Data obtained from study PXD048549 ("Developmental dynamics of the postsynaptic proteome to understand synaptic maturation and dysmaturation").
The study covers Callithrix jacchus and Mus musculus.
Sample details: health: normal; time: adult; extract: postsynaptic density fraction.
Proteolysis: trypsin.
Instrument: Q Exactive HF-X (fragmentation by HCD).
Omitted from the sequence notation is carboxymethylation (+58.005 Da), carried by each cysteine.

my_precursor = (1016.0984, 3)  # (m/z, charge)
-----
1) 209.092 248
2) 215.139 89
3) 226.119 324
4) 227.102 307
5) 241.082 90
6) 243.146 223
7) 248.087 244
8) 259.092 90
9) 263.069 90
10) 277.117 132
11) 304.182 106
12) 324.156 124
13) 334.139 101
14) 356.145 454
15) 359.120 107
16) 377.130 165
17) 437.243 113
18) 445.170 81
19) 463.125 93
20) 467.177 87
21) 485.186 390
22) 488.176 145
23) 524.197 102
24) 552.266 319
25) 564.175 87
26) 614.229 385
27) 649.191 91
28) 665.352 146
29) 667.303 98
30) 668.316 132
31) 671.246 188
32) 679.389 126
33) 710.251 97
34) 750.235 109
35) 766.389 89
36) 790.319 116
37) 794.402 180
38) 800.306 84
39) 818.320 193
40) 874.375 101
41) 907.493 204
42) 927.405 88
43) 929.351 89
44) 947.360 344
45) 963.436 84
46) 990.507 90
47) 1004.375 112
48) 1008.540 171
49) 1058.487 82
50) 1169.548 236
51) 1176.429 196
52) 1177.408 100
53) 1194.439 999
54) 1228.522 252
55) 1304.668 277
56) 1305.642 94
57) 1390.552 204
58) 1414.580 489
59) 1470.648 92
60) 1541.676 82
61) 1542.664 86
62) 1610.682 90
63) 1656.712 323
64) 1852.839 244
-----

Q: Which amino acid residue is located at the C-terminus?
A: Aspartate (D).

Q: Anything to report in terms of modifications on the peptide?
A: No reportable modification.

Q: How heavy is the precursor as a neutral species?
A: Multiplying (m/z − 1.00728) by 3 gives a neutral mass of 3045.273 Da.

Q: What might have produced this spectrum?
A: NKPPEIDITCWDADPVPEEEEGFEGGD
Assignment confidence: 99%

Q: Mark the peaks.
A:
1194.439 y11
356.145 internal-PEE
485.186 internal-PEEE
614.229 internal-PEEEE
226.119 b2-NH3
1656.712 b14
552.266 internal-PPEID
1852.839 b16
248.087 y3
1169.548 b10
243.146 b2
907.493 b8
1390.552 y13
1176.429 y11-H2O
671.246 internal-PEEEEG
794.402 b7
1008.540 b9
377.130 y4
665.352 internal-PPEIDI
488.176 internal-WDAD
324.156 internal-PPE
437.243 b4
359.120 y4-H2O
524.197 y5
334.139 internal-EGF
710.251 y7
463.125 internal-CWD
1470.648 b12
990.507 b9-H2O
564.175 internal-TCWD
1541.676 b13

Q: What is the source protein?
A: Drebrin (Dbn1, Q9QXS6, Mus musculus), residues 680 to 706 (shared; other genes: 1).